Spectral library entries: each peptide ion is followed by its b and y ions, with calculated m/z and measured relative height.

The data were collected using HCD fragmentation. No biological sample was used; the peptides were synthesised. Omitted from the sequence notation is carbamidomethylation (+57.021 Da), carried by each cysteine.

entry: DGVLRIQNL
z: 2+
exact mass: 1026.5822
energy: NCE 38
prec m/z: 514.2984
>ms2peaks
mass:132.1019; int:20; id:y1 / mass:173.0557; int:24; id:b2 / mass:246.1448; int:16; id:y2 / mass:272.1241; int:30; id:b3 / mass:374.2034; int:4; id:y3 / mass:385.2082; int:2; id:b4 / mass:487.2875; int:1; id:y4 / mass:541.3093; int:41; id:b5
mass:643.3886; int:44; id:y5 / mass:654.3933; int:13; id:b6 / mass:756.4727; int:100; id:y6 / mass:782.4519; int:43; id:b7 / mass:855.5411; int:8; id:y7 / mass:896.4948; int:19; id:b8 / mass:912.5625; int:2; id:y8

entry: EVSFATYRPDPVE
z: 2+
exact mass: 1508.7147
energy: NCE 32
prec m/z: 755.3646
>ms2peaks
mass:148.0604; int:33; id:y1 / mass:229.1183; int:85; id:b2 / mass:247.1288; int:13; id:y2 / mass:316.1503; int:38; id:b3 / mass:344.1816; int:59; id:y3 / mass:459.2086; int:5; id:y4 / mass:463.2187; int:4; id:b4 / mass:477.7376; int:1; id:b8++
mass:524.2589; int:1; id:y9++ / mass:534.2559; int:5; id:b5 / mass:556.2613; int:22; id:y5 / mass:632.3038; int:4; id:b11++ / mass:635.3035; int:1; id:b6 / mass:712.3624; int:23; id:y6 / mass:875.4258; int:47; id:y7 / mass:954.4680; int:14; id:b8
mass:976.4734; int:94; id:y8 / mass:1047.5105; int:100; id:y9 / mass:1051.5208; int:1; id:b9 / mass:1166.5476; int:20; id:b10 / mass:1194.5790; int:33; id:y10 / mass:1263.6005; int:9; id:b11 / mass:1281.6110; int:91; id:y11 / mass:1362.6688; int:2; id:b12
mass:1380.6794; int:1; id:y12

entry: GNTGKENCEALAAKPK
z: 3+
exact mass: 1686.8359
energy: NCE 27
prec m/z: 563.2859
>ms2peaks
mass:147.1128; int:8; id:y1 / mass:172.0717; int:26; id:b2 / mass:244.1656; int:27; id:y2 / mass:273.1194; int:10; id:b3 / mass:314.2130; int:20; id:y6++ / mass:349.7316; int:14; id:y7++ / mass:372.2605; int:7; id:y3 / mass:431.1796; int:8; id:b8++
mass:443.2976; int:31; id:y4 / mass:495.7009; int:17; id:b9++ / mass:514.3348; int:100; id:y5 / mass:531.2195; int:28; id:b10++ / mass:587.7615; int:14; id:b11++ / mass:615.8110; int:13; id:y11++ / mass:627.4188; int:66; id:y6 / mass:698.4559; int:50; id:y7
mass:701.3213; int:10; id:b7 / mass:708.3692; int:44; id:y13++ / mass:758.8931; int:39; id:y14++ / mass:1061.4316; int:17; id:b10

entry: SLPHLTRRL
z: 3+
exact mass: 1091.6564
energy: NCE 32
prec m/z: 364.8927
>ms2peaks
mass:201.1234; int:6; id:b2 / mass:273.1795; int:4; id:y4++ / mass:288.2030; int:3; id:y2 / mass:329.7216; int:10; id:y5++ / mass:398.2510; int:46; id:y6++ / mass:403.2376; int:1; id:b7++ / mass:446.7774; int:100; id:y7++ / mass:503.3195; int:3; id:y8++
mass:545.3518; int:6; id:y4 / mass:658.4359; int:4; id:y5 / mass:795.4948; int:2; id:y6

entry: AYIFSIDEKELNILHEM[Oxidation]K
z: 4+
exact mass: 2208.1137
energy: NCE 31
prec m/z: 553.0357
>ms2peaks
mass:147.1128; int:4; id:y1 / mass:235.1077; int:100; id:b2 / mass:280.6285; int:5; id:y4++ / mass:294.1482; int:18; id:y2 / mass:337.1705; int:5; id:y5++ / mass:348.1918; int:18; id:b3 / mass:393.7126; int:1; id:y6++ / mass:423.1908; int:11; id:y3
mass:450.7340; int:3; id:y7++ / mass:467.2465; int:2; id:y11+++ / mass:505.5888; int:3; id:y12+++ / mass:507.2761; int:3; id:y8++ / mass:543.2835; int:6; id:y13+++ / mass:560.2497; int:35; id:y4 / mass:571.7974; int:1; id:y9++ / mass:572.2942; int:19; id:y14+++
mass:596.3173; int:1; id:b15+++ / mass:621.3170; int:33; id:y15+++ / mass:635.8448; int:9; id:y10++ / mass:659.0117; int:3; id:y16+++ / mass:673.3338; int:23; id:y5 / mass:700.3661; int:14; id:y11++ / mass:713.3661; int:1; id:y17+++ / mass:757.8796; int:37; id:y12++
mass:786.4178; int:7; id:y6 / mass:814.4216; int:23; id:y13++ / mass:857.9376; int:68; id:y14++ / mass:900.4608; int:17; id:y7 / mass:931.4719; int:29; id:y15++ / mass:1013.5448; int:6; id:y8 / mass:1142.5874; int:7; id:y9 / mass:1270.6824; int:1; id:y10
mass:1514.7520; int:1; id:y12

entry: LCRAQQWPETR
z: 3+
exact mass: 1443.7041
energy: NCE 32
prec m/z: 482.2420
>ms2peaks
mass:175.1190; int:5; id:y1 / mass:215.6152; int:1; id:b3++ / mass:251.1337; int:1; id:b4++ / mass:251.6346; int:16; id:y4++ / mass:274.1220; int:2; id:b2 / mass:276.1666; int:30; id:y2 / mass:315.1630; int:5; id:b5++ / mass:344.6743; int:1; id:y5++
mass:379.1923; int:5; id:b6++ / mass:405.2092; int:9; id:y3 / mass:430.2231; int:4; id:b3 / mass:472.2320; int:3; id:b7++ / mass:472.7329; int:2; id:y7++ / mass:501.2602; int:3; id:b4 / mass:502.2620; int:100; id:y4 / mass:520.7584; int:1; id:b8++
mass:586.3020; int:5; id:y9++ / mass:629.3188; int:17; id:b5 / mass:666.3173; int:21; id:y10++ / mass:688.3413; int:13; id:y5 / mass:757.3774; int:35; id:b6 / mass:816.3999; int:4; id:y6 / mass:943.4567; int:3; id:b7 / mass:944.4584; int:2; id:y7

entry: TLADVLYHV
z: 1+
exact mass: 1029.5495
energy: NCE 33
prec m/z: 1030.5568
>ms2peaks
mass:215.1390; int:22; id:b2 / mass:255.1452; int:100; id:y2 / mass:286.1761; int:7; id:b3 / mass:401.2031; int:44; id:b4 / mass:418.2085; int:35; id:y3 / mass:500.2715; int:29; id:b5 / mass:531.2925; int:13; id:y4 / mass:613.3555; int:18; id:b6
mass:630.3610; int:7; id:y5 / mass:776.4189; int:6; id:b7 / mass:913.4778; int:8; id:b8

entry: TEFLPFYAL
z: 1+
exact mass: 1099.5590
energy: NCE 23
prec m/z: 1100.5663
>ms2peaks
mass:231.0975; int:1; id:b2 / mass:366.2024; int:4; id:y3 / mass:378.1660; int:12; id:b3 / mass:491.2500; int:9; id:b4 / mass:588.3028; int:3; id:b5 / mass:610.3235; int:100; id:y5 / mass:723.4076; int:13; id:y6 / mass:735.3712; int:8; id:b6
mass:898.4345; int:19; id:b7 / mass:969.4716; int:27; id:b8

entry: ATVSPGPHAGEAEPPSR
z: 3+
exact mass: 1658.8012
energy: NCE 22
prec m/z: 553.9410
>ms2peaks
mass:173.0921; int:22; id:b2 / mass:175.1190; int:1; id:y1 / mass:228.6319; int:3; id:y4++ / mass:272.1605; int:4; id:b3 / mass:328.6718; int:1; id:y6++ / mass:359.1925; int:15; id:b4 / mass:409.7114; int:1; id:b9++ / mass:456.2565; int:10; id:y4
mass:502.7434; int:1; id:b11++ / mass:513.2667; int:1; id:b6 / mass:525.7518; int:1; id:y10++ / mass:538.2620; int:1; id:b12++ / mass:574.2782; int:2; id:y11++ / mass:585.2991; int:1; id:y5 / mass:602.7833; int:9; id:b13++ / mass:602.7889; int:9; id:y12++
mass:651.3097; int:100; id:b14++ / mass:651.3153; int:100; id:y13++ / mass:656.3362; int:1; id:y6 / mass:694.8313; int:85; id:y14++ / mass:699.8361; int:1; id:b15++ / mass:744.3655; int:66; id:y15++ / mass:747.3784; int:1; id:b8 / mass:785.3788; int:1; id:y7
mass:794.8893; int:3; id:y16++ / mass:842.4003; int:1; id:y8 / mass:913.4374; int:1; id:y9 / mass:1004.4796; int:1; id:b11 / mass:1075.5167; int:1; id:b12 / mass:1204.5593; int:1; id:b13 / mass:1204.5706; int:1; id:y12

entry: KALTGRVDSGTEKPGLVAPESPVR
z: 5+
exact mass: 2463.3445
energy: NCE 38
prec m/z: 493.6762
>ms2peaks
mass:175.1190; int:60; id:y1 / mass:186.1237; int:24; id:y3++ / mass:200.1394; int:9; id:b2 / mass:229.6397; int:4; id:y4++ / mass:274.1874; int:16; id:y2 / mass:313.2234; int:5; id:b3 / mass:342.6874; int:43; id:y6++ / mass:371.2401; int:69; id:y3
mass:417.2469; int:2; id:y12+++ / mass:421.2481; int:4; id:b8++ / mass:458.2722; int:100; id:y4 / mass:464.7642; int:2; id:b9++ / mass:493.2749; int:14; id:b10++ / mass:499.9388; int:3; id:b15+++ / mass:537.6335; int:10; id:b16+++ / mass:543.7988; int:4; id:b11++
mass:561.3193; int:14; id:y11++ / mass:570.6563; int:5; id:b17+++ / mass:587.3148; int:53; id:y5 / mass:594.3354; int:4; id:b18+++ / mass:608.3200; int:15; id:b12++ / mass:672.3675; int:14; id:b13++ / mass:684.3675; int:50; id:y6 / mass:720.8939; int:3; id:b14++
mass:749.4046; int:4; id:b15++ / mass:755.4046; int:4; id:y7 / mass:768.9227; int:3; id:y15++ / mass:805.9467; int:3; id:b16++ / mass:841.4890; int:7; id:b8 / mass:1086.5902; int:3; id:b11 / mass:1215.6328; int:13; id:b12

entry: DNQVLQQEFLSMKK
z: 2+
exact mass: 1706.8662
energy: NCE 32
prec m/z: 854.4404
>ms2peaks
mass:147.1128; int:11; id:y1 / mass:230.0771; int:27; id:b2 / mass:275.2078; int:16; id:y2 / mass:358.1357; int:100; id:b3 / mass:406.2483; int:8; id:y3 / mass:457.2041; int:53; id:b4 / mass:493.2803; int:32; id:y4 / mass:570.2882; int:11; id:b5
mass:606.3643; int:16; id:y5 / mass:626.3419; int:4; id:y10++ / mass:753.4327; int:15; id:y6 / mass:882.4753; int:20; id:y7 / mass:1010.5339; int:32; id:y8 / mass:1138.5925; int:39; id:y9 / mass:1251.6765; int:87; id:y10 / mass:1350.7450; int:28; id:y11

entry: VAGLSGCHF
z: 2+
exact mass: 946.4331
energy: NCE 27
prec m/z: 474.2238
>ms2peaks
mass:166.0863; int:1; id:y1 / mass:171.1128; int:44; id:b2 / mass:228.1343; int:29; id:b3 / mass:303.1452; int:19; id:y2 / mass:341.2183; int:3; id:b4 / mass:360.6603; int:2; id:y6++ / mass:389.1711; int:1; id:y7++ / mass:424.6896; int:2; id:y8++
mass:428.2504; int:1; id:b5 / mass:463.1758; int:3; id:y3 / mass:520.1973; int:13; id:y4 / mass:607.2293; int:60; id:y5 / mass:720.3134; int:8; id:y6 / mass:777.3348; int:100; id:y7 / mass:848.3719; int:47; id:y8

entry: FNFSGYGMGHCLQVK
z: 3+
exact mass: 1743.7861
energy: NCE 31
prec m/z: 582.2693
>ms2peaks
mass:147.1128; int:34; id:y1 / mass:246.1812; int:25; id:y2 / mass:262.1186; int:100; id:b2 / mass:374.2398; int:10; id:y3 / mass:392.7104; int:9; id:y6++ / mass:409.1870; int:4; id:b3 / mass:421.2211; int:12; id:y7++ / mass:486.7413; int:11; id:y8++
mass:487.3239; int:9; id:y4 / mass:515.2521; int:43; id:y9++ / mass:596.7837; int:34; id:y10++ / mass:625.2944; int:80; id:y11++ / mass:647.3545; int:25; id:y5 / mass:668.8105; int:81; id:y12++ / mass:742.3447; int:64; id:y13++ / mass:799.3661; int:19; id:y14++
mass:841.4349; int:49; id:y7 / mass:972.4753; int:14; id:y8 / mass:1029.4968; int:45; id:y9 / mass:1192.5602; int:4; id:y10 / mass:1249.5817; int:10; id:y11 / mass:1336.6136; int:4; id:y12

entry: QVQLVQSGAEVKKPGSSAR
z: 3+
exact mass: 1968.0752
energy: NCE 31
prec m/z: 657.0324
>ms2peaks
mass:175.1190; int:13; id:y1 / mass:228.1343; int:26; id:b2 / mass:351.6983; int:5; id:y7++ / mass:356.1928; int:16; id:b3 / mass:469.2769; int:7; id:b4 / mass:574.2944; int:100; id:y6 / mass:593.8306; int:15; id:y12++ / mass:637.3466; int:53; id:y13++
mass:701.3759; int:86; id:y14++ / mass:702.3893; int:44; id:y7 / mass:750.9101; int:99; id:y15++ / mass:807.4521; int:65; id:y16++ / mass:830.4843; int:19; id:y8 / mass:862.4705; int:9; id:b17++ / mass:871.4814; int:64; id:y17++ / mass:929.5527; int:8; id:y9
mass:1058.5953; int:6; id:y10 / mass:1186.6538; int:6; id:y12 / mass:1273.6859; int:9; id:y13